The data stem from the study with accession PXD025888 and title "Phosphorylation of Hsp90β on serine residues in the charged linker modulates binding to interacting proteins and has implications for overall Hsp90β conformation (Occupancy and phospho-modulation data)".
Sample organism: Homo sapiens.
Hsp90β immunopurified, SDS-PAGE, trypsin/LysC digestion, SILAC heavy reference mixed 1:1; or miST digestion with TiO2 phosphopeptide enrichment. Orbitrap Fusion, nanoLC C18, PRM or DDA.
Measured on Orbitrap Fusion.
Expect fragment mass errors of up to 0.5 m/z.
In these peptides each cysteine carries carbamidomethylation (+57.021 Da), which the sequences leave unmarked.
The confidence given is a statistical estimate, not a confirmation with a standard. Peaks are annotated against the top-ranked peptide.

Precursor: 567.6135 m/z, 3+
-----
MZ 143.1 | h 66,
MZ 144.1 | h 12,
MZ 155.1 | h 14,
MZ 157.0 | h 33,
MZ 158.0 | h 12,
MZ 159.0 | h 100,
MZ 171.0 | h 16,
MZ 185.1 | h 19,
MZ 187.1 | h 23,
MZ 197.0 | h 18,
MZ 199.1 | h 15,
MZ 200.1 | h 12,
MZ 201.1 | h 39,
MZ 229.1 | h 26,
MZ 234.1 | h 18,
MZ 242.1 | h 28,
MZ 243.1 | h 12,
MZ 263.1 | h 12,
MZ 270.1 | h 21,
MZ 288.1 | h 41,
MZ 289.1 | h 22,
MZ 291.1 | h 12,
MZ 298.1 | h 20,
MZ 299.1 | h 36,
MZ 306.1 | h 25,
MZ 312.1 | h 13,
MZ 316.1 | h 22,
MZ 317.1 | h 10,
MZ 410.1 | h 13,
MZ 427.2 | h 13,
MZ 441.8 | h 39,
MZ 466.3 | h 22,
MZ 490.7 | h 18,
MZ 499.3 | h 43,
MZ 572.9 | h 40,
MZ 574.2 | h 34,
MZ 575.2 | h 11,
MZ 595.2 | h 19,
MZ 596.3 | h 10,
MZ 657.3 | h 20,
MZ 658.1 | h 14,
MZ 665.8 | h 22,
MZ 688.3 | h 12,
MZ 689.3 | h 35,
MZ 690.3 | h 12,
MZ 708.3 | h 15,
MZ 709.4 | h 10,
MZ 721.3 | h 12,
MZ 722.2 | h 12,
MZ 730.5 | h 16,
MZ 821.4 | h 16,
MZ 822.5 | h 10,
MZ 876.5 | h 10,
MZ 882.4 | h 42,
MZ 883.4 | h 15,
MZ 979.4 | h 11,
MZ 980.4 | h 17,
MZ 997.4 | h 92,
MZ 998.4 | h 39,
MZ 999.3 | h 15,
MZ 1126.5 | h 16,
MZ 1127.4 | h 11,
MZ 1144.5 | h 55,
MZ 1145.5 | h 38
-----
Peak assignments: {"W immonium": 159.0, "y9": 997.4, "b2": 143.1, "y10": 1144.5, "y9++": 499.3, "y8": 882.4, "y10++": 572.9, "y9 13C": 998.4, "y8++": 441.8, "y10 13C": 1145.5, "y3": 299.1, "y6": 689.3, "y5": 574.2, "y2 or b3": 242.1, "y11++": 665.8, "y9-NH3": 980.4, "y10-H2O": 1126.5, "y12++ or b13++": 730.5, "y8 13C": 883.4, "y1": 155.1, "b7++ or y4-NH3": 410.1, "y4": 427.2, "b13-H2O++ or y12-H2O++": 721.3, "y6 13C": 690.3, "y9-H2O": 979.4, "y5 13C": 575.2, "b8": 876.5}
Interpretation: AAVEWFDGK[+8.0142]DFQGSK[+8.0142]
Reliability: 0.99
Modified residues: a heavy SILAC label on K9 and a heavy SILAC label on K15; Elemental formula: C65[13C]12H109N15[15N]4O24; Calculated monoisotopic mass: 1699.8177 Da; Intensity explained: 57%; Protein's organism: Homo sapiens; Measured neutral mass: 1699.819 Da; Residues the ladder does not order: V3-E4, G13-S14